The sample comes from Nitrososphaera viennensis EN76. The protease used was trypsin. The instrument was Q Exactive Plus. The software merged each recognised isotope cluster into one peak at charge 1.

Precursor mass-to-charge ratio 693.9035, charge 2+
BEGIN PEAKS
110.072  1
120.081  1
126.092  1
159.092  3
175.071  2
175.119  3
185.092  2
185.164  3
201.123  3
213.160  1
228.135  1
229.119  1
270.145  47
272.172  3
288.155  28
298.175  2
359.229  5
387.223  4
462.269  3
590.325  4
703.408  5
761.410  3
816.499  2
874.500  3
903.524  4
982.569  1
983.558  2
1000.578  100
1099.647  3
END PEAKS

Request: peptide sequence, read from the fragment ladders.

Neutral mass 1385.792 Da (precursor m/z 693.9035, 2+).

For the y series, read from the C-terminus and start from water plus a proton (19.018):
y1 175.119: +156.101 = R
y? 462.269: +287.150 = a mass that would fit M + R
y? 590.325: +128.056 = Q
y? 703.408: +113.083 = L/I
y? 816.499: +113.091 = L/I
y? 903.524: +87.025 = S
y? 1000.578: +97.054 = P
y? 1099.647: +99.069 = V
Beyond the last y ion, up to the whole peptide (MH+): 287.15 = a mass that would fit M + R

b series, N-terminal residue first, counted from a proton (1.007):
b2 175.071: +174.064 = a gap consistent with S + S
b3 288.155: +113.084 = L/I
b4 387.223: +99.068 = V

That gives {174.064}LVPSLLQ{287.150}R; these steps do not settle the rest. Leu and Ile weigh the same, so both are written L.

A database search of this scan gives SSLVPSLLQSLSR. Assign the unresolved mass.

SS accounts for the 174.064 gap (calc. 174.064).
SLS accounts for the 287.150 gap (calc. 287.148).
Peptide mass: 1385.788 Da (calculated).

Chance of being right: 99%
Peak identities: 175.07 b2+; 175.12 y1+; 185.09 internal-PS; 185.16 internal-LV-CO; 201.12 internal-SL; 213.16 internal-LV; 270.15 b3-H2O+; 288.16 b3+; 298.18 internal-PSL; 359.23 a4+; 387.22 b4+; 462.27 y4+; 590.33 y5+; 703.41 y6+; 816.50 y7+; 903.52 y8+; 982.57 y9-H2O+; 983.56 y9-NH3+; 1000.58 y9+; 1099.65 y10+